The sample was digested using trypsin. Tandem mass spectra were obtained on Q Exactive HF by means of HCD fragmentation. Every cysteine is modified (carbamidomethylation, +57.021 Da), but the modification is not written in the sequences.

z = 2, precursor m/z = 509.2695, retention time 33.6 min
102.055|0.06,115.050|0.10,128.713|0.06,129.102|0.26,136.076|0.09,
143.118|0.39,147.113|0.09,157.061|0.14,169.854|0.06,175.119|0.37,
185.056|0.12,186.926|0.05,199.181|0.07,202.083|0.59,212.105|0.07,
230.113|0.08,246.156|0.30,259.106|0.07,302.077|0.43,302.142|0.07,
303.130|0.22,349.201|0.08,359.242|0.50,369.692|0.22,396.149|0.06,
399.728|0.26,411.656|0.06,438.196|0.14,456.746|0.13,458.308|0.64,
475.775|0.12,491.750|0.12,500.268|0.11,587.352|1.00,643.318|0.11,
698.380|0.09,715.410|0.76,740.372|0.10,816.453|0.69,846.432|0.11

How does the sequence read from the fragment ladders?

The neutral mass of the precursor (m/z 509.2695, 2+) is 1016.524 Da.

y ladder (C-terminus first), start = water + proton (19.018):
y1 175.119: +156.101 = R
y2 246.156: +71.037 = A
y3 359.242: +113.086 = L/I
y4 458.308: +99.066 = V
y5 587.352: +129.044 = E
y6 715.410: +128.058 = Q
y7 816.453: +101.043 = T
Difference between MH+ and the last y ion: 201.08 = a gap, perhaps N + S

Series: b; read from: N-terminus; start: a proton (1.007):
b2 202.083: +201.076 = a gap, perhaps N + S
b3 303.130: +101.047 = T

Result: <201.076>TQEVLAR, incomplete where a mass is shown. Any L could be I.

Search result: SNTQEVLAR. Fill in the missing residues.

The gap of 201.076 is SN, calculated 201.075.
Peptide mass: 1016.525 Da (calculated).

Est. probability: 0.99
Ion assignments: 102.055 is imm. E | 175.119 is y(1) | 185.056 is b(2)-NH3 | 202.083 is b(2) | 212.105 is int. TQ-H2O | 230.113 is int. TQ | 246.156 is y(2) | 303.130 is b(3) | 349.201 is y(6)-H2O++ | 359.242 is y(3) | 399.728 is y(7)-H2O++ | 456.746 is y(8)-H2O++ | 458.308 is y(4) | 500.268 is prec-H2O++ | 587.352 is y(5) | 698.380 is y(6)-NH3 | 715.410 is y(6) | 816.453 is y(7)